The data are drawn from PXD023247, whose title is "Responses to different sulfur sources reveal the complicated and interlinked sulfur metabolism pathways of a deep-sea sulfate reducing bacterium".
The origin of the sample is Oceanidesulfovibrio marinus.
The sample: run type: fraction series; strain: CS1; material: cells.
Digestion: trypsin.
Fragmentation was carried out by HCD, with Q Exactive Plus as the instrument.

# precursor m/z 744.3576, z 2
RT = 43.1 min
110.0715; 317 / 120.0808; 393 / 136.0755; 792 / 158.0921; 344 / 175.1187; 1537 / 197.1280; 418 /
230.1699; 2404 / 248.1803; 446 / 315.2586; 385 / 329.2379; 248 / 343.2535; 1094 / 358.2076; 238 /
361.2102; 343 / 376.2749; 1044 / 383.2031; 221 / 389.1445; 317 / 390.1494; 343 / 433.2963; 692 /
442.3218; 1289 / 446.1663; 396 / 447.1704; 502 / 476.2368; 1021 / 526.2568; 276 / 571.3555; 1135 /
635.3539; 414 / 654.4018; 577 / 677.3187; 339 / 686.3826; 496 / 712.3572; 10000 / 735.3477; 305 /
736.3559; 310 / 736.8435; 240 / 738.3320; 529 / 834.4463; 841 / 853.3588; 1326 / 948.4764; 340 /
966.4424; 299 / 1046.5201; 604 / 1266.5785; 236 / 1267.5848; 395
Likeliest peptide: (tmt)-MDFDDLM(ox)SLR, 99%
Modifications: a TMT 6/10/11-plex tag on the N-terminus and oxidation on M7
Molecular formula: C60[13C]4H103N14[15N]O21S2
Calculated mass: 1486.6999 Da
Cleavages seen: 6 of 9
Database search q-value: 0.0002
Annotation: {"175.1187": "y1", "635.3539": "y5", "361.2102": "b1", "476.2368": "b2", "738.3320": "b4", "853.3588": "b5", "966.4424": "b6", "158.0921": "y1-NH3", "358.2076": "y3-NH3", "571.3555": "y5-CH4SO", "686.3826": "y6-CH4SO", "948.4764": "y8-CH4SO", "712.3572": "parent-CH4SO++", "735.3477": "parent-H2O++", "120.0808": "imm. F", "230.1699": "whole tag"}